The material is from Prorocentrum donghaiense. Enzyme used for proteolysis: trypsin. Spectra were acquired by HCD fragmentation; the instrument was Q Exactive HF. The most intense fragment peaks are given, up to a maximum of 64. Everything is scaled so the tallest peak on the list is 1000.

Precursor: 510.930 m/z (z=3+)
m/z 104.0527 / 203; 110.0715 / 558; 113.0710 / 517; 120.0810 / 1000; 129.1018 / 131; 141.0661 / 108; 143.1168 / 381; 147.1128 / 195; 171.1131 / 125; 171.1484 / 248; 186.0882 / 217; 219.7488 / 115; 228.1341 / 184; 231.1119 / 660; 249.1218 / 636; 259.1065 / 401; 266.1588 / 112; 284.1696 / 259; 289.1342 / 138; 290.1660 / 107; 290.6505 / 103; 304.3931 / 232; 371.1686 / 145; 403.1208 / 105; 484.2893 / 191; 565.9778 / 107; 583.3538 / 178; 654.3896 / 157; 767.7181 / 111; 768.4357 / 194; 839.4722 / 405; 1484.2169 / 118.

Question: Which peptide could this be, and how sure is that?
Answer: EFGMGAVANAVSLHK
Posterior probability: 99%

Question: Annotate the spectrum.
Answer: 104.0527 -> imm(M) | 110.0715 -> imm(H) | 120.0810 -> imm(F) | 129.1018 -> y1-H2O | 143.1168 -> int. AV-CO | 147.1128 -> y1 | 171.1131 -> int. AV | 186.0882 -> int. AN | 228.1341 -> int. GAV | 249.1218 -> a2 | 259.1065 -> b2-H2O | 266.1588 -> y2-H2O | 284.1696 -> y2 | 484.2893 -> y4 | 583.3538 -> y5 | 654.3896 -> y6 | 768.4357 -> y7 | 839.4722 -> y8